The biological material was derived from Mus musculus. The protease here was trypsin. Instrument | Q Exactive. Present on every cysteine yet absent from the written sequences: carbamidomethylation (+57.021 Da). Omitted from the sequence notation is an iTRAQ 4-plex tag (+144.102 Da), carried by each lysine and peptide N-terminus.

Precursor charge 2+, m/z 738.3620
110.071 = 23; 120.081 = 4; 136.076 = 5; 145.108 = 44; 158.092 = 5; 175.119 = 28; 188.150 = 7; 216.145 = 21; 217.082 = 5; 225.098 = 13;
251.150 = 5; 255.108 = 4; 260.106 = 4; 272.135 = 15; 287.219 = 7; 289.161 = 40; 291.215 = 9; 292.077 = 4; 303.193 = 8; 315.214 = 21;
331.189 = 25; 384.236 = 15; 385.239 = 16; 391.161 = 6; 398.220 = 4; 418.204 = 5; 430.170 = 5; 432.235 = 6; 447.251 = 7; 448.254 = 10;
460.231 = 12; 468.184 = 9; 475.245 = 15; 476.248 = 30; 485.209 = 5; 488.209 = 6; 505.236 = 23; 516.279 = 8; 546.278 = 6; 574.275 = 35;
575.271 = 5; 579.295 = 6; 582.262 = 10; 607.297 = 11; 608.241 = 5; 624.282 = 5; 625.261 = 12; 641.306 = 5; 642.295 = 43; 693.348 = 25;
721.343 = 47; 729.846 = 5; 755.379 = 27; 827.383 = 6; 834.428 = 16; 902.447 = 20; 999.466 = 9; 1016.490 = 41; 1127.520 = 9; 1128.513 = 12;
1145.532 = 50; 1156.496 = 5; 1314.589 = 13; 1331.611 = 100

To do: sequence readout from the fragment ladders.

Neutral precursor mass: 1474.709 Da, from m/z 738.3620 at charge 2+.

The y series is read from the C-terminus and starts from water plus a proton (19.018):
y1 175.119: +156.101 = R
y2 289.161: +114.042 = N
y3 418.204: +129.043 = E
y4 505.236: +87.032 = S
y5 642.295: +137.059 = H
y6 755.379: +113.084 = L/I
y7 902.447: +147.068 = F
y8 1016.490: +114.043 = N
y9 1145.532: +129.042 = E
Gap between the last y ion and the whole peptide (MH+): 330.18 = W with the terminal +144.10

We read the b series from the N-terminus, starting from a proton (1.007):
b1 331.189: +330.182 = W with the terminal +144.10
b2 460.231: +129.042 = E
b3 574.275: +114.044 = N
b4 721.343: +147.068 = F
b5 834.428: +113.085 = L/I

WENFIHSENR matches; calculated mass 1474.708 Da. The ladders do not distinguish L from I.

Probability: 0.99
Assigned peaks: 175.119 [y1], 289.161 [y2], 418.204 [y3], 505.236 [y4], 642.295 [y5], 755.379 [y6], 902.447 [y7], 1016.490 [y8], 1145.532 [y9], 331.189 [b1], 460.231 [b2], 574.275 [b3], 721.343 [b4], 834.428 [b5], 158.092 [y1-NH3], 272.135 [y2-NH3], 488.209 [y4-NH3], 624.282 [y5-H2O], 999.466 [y8-NH3], 1127.520 [y9-H2O], 1128.513 [y9-NH3], 303.193 [a1], 432.235 [a2], 546.278 [a3], 693.348 [a4], 729.846 [prec-NH3++], 217.082 [int SE], 225.098 [int HS], 251.150 [int IH], 391.161 [int ENF], 398.220 [int FIH], 468.184 [int HSEN], 110.071 [immonium H], 120.081 [immonium F], 145.108 [cleaved tag]